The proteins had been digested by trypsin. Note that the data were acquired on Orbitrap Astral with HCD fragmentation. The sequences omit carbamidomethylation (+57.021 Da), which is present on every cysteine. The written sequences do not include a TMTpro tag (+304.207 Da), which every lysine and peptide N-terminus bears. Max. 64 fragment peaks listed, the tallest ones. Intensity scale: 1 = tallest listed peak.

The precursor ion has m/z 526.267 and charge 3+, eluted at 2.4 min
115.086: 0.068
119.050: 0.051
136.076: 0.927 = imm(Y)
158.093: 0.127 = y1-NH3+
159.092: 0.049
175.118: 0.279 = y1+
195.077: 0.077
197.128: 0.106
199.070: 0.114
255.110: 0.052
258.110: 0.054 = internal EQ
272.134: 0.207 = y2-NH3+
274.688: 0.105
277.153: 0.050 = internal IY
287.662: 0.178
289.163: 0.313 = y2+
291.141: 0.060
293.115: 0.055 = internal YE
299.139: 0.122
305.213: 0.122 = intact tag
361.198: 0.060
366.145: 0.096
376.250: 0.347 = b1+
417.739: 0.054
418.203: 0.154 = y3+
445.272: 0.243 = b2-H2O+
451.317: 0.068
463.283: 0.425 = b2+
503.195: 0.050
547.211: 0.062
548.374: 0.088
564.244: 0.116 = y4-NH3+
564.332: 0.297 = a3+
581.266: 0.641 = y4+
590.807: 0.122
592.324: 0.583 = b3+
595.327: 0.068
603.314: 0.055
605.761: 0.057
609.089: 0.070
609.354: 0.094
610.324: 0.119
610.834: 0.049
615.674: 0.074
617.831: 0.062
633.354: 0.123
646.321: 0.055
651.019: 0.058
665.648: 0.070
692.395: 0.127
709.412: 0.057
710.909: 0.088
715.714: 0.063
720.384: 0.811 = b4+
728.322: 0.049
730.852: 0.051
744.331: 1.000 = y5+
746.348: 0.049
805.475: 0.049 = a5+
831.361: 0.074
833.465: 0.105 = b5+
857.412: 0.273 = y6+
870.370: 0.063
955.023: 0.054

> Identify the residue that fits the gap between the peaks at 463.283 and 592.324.
For a gap of 129.041, the match is glutamate (E), with residue mass 129.043.

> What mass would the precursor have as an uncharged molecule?
1575.779 Da = 3 × (m/z − 1.00728).

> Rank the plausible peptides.
ASEQIYYENR
Chance of being right: 99%

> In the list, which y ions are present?
y1, y2, y3, y4, y5 and y6.

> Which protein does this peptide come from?
Anthrax toxin receptor 1 (ANTXR1, Q9H6X2), residues 127 to 136.